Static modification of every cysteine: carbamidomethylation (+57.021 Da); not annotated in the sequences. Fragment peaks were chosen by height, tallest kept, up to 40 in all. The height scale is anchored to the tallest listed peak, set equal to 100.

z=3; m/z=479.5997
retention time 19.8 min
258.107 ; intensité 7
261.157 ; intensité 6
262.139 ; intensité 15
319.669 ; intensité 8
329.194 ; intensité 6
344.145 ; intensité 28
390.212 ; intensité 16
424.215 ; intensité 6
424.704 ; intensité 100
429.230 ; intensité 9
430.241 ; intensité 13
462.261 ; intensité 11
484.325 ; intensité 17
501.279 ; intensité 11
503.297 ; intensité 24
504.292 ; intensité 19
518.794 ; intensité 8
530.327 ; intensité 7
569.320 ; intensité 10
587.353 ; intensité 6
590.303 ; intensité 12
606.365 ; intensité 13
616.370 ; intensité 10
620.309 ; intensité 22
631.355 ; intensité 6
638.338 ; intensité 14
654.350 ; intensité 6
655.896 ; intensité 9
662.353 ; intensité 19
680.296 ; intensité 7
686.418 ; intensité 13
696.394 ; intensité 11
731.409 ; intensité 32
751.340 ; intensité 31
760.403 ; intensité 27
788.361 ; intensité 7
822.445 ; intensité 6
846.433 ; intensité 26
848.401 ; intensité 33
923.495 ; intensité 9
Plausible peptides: {"LGETLTALHATPGR": "high"}
Chemical formula: C62H105N19O20; Calculated mass: 1435.7783 Da; Explained intensity: 18%; Backbone bonds with an ion: 9 of 13; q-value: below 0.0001; From protein: Peptidase, M61 (Glycyl aminopeptidase) family (MXAN_2577, Q1D977); Location: 322-335; Protein's organism: Myxococcus xanthus
Labelled peaks: [(662.353, "y13++"), (638.338, "y6+"), (430.241, "y4+"), (462.261, "y9++"), (501.279, "y5+"), (569.320, "y11++"), (923.495, "y9+"), (319.669, "y6++"), (518.794, "y10++"), (329.194, "y3+"), (822.445, "y8+")]

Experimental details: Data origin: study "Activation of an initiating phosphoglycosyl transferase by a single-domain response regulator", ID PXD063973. The sample is from Myxococcus xanthus DK 1622. Digested with trypsin. Setup: Orbitrap Exploris 480, HCD.